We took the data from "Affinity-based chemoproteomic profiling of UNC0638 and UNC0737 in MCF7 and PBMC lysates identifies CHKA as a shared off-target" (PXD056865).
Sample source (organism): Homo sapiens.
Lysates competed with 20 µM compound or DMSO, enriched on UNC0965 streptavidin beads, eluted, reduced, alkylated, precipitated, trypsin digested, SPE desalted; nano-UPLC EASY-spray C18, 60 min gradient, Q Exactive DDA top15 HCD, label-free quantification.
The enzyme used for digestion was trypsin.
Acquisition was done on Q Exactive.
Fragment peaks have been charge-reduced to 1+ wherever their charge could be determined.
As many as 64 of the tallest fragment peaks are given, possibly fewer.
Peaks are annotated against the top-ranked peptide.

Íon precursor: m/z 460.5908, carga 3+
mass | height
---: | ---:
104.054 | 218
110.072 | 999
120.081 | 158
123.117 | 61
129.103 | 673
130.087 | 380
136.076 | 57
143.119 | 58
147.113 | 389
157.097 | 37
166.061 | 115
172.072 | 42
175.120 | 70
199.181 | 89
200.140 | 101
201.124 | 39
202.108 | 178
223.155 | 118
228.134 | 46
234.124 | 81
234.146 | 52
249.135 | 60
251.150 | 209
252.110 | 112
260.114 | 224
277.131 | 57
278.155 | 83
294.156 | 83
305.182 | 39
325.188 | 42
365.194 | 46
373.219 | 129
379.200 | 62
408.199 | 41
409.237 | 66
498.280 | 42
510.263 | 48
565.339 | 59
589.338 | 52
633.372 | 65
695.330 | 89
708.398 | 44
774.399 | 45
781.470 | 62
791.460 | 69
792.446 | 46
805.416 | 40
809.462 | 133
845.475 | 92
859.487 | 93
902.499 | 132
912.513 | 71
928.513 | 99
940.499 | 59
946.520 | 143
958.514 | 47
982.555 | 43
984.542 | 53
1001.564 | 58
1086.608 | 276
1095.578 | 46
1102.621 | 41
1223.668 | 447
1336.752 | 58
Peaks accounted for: 104.05 (Imm-M); 110.07 (Imm-H); 129.10 (a1); 130.09 (y1-NH3); 147.11 (y1); 157.10 (b1); 200.14 (internal-NI-CO); 228.13 (internal-NI); 252.11 (internal-HN); 278.16 (y2); 294.16 (b2); 365.19 (internal-HNI); 373.22 (y6 2+); 379.20 (y3); 408.20 (b3); 498.28 (internal-NINR); 589.34 (y5); 774.40 (b6-NH3); 859.49 (y7); 984.54 (b8-NH3); 1001.56 (b8); 1086.61 (y9); 1102.62 (b9); 1223.67 (y10)
Top hit: (carb)-LHNINRPLTMK
Posterior probability: 85%
Competing matches: something else, probability 15%
PTMs: carbamylation on the N-terminus
Bonds covered: 9 of 10
Protein match: Trans-acting T-cell-specific transcription factor GATA-3 (GATA3, P23771)
Observed mass: 1378.751 Da
Stretches of unproven order: P7-L8